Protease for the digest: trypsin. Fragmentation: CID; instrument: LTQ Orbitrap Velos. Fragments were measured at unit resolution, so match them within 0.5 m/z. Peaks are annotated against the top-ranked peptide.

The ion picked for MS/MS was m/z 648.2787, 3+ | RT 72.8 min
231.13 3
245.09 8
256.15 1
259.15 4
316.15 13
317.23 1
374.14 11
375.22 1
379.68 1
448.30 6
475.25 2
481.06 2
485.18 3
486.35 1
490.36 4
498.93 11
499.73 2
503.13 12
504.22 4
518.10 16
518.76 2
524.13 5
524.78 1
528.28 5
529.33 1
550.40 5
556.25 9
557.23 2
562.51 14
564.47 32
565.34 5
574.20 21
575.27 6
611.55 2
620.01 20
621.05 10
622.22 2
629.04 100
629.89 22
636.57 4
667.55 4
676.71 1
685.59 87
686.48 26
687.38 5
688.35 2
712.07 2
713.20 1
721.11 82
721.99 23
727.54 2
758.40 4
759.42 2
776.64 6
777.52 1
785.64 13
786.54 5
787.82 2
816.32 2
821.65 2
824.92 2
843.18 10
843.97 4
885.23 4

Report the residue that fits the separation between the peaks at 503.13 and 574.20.
The gap is 71.07, which matches alanine (A), residue mass 71.04.

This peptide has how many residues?
Its length is 15 residues.

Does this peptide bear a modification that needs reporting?
Yes. To report: cyclisation to pyroglutamate on the N-terminus.

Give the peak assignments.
[(758.40, "y5"), (448.30, "y6²⁺"), (498.93, "y7²⁺"), (564.47, "y8²⁺"), (629.04, "y9²⁺"), (685.59, "y10²⁺"), (721.11, "y11²⁺"), (785.64, "y12²⁺"), (843.18, "y13²⁺"), (562.51, "y13³⁺"), (259.15, "b2"), (374.14, "b3"), (503.13, "b4"), (574.20, "b5"), (816.32, "b7"), (485.18, "b4-H2O"), (231.13, "a2"), (375.22, "b3+i"), (486.35, "b4-H2O+i"), (504.22, "b4+i"), (575.27, "b5+i"), (759.42, "y5+i")]

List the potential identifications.
(-17.03)-QFDEAIEMTHHMWER
Probability correct: 99%

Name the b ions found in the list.
b2, b3, b4, b5 and b7.

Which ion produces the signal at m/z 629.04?
At m/z 629.04 the ion is y9²⁺, which denotes the last 9 residues (EMTHHMWER), charge 2+.

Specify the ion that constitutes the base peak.
The ion y9²⁺ accounts for m/z 629.04: the last 9 residues (EMTHHMWER), charge 2+.